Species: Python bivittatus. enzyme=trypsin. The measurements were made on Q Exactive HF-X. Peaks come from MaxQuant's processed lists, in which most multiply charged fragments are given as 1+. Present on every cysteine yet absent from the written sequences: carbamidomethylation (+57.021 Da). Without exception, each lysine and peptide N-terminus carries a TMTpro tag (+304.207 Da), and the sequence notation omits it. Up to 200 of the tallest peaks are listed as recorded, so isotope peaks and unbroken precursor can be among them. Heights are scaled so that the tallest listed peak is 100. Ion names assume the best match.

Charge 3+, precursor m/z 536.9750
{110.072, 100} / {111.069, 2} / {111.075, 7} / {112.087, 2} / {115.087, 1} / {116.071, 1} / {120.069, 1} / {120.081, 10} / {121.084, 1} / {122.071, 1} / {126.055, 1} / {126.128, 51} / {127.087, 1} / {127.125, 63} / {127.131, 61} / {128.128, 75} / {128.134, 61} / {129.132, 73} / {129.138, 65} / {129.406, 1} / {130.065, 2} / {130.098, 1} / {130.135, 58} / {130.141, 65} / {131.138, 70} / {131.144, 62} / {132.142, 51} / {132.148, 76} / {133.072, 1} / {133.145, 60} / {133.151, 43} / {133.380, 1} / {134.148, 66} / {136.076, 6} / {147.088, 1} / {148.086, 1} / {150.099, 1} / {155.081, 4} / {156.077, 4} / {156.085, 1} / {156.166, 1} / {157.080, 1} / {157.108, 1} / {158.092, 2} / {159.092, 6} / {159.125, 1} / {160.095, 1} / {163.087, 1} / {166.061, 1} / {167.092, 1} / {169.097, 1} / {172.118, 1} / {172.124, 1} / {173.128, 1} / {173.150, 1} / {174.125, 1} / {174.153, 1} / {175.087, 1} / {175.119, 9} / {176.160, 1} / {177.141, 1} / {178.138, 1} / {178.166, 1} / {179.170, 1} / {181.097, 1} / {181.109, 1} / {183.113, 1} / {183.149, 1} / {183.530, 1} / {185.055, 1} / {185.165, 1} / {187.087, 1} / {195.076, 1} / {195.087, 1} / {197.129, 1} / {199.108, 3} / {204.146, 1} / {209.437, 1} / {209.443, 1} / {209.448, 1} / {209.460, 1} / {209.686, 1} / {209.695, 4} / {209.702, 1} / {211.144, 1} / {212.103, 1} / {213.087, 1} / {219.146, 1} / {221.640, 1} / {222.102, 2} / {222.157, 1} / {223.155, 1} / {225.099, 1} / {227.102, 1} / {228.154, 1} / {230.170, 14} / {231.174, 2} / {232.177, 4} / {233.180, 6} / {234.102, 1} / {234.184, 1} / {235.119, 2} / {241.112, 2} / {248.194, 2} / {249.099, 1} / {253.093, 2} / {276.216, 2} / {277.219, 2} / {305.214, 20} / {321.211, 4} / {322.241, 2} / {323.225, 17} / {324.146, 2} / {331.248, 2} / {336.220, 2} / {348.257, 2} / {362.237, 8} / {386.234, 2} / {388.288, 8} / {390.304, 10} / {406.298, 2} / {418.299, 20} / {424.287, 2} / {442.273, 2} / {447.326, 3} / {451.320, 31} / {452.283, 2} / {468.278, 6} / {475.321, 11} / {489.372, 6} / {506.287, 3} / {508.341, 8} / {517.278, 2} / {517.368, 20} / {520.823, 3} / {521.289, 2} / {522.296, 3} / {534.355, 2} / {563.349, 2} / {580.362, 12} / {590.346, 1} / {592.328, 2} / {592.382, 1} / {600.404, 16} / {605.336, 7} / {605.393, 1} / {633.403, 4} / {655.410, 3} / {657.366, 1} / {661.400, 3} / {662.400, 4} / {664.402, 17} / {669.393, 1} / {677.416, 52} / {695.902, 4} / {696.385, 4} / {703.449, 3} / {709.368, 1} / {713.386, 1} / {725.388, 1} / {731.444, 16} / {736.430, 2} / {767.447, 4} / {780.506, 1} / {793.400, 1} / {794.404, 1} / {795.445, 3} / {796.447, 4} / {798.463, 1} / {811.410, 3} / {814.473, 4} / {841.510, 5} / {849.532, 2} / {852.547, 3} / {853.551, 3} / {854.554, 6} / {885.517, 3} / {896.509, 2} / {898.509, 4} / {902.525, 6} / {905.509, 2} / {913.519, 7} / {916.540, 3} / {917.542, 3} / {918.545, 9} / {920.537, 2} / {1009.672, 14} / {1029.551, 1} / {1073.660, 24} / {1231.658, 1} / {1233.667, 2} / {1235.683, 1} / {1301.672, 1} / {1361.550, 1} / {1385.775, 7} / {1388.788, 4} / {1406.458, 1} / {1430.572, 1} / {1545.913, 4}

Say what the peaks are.
110.072 is imm H | 111.075 is imm H 13C | 126.128 is reporter ion | 127.125 is reporter ion | 127.131 is reporter ion | 128.128 is reporter ion | 128.134 is reporter ion | 129.132 is reporter ion | 129.138 is reporter ion | 130.135 is reporter ion | 130.141 is reporter ion | 131.138 is reporter ion | 131.144 is reporter ion | 132.142 is reporter ion | 132.148 is reporter ion | 133.145 is reporter ion | 133.151 is reporter ion | 134.148 is reporter ion | 199.108 is internal-PE-28 | 227.102 is internal-PE | 235.119 is internal-HP | 305.214 is cleaved tag | 390.304 is a1 | 418.299 is b1 | 451.320 is y1 | 489.372 is a2 | 517.368 is b2 | 580.362 is y2 | 600.404 is b3-64 | 664.402 is b3 | 677.416 is y3 | 731.444 is b4-64 | 767.447 is a4 | 795.445 is b4 | 814.473 is y4 | 1029.551 is b6

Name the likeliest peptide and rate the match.
LVM[Oxidation]MHPEK, probability 0.98

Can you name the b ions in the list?
b1, b2, b3, b4 and b6.

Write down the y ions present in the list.
y1, y2, y3 and y4.

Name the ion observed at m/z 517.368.
The peak at m/z 517.368 belongs to b2, i.e. the first 2 residues (LV), charge 1+.

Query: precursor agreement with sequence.
We calculate m/z 536.9748, so the error is +0.4 ppm.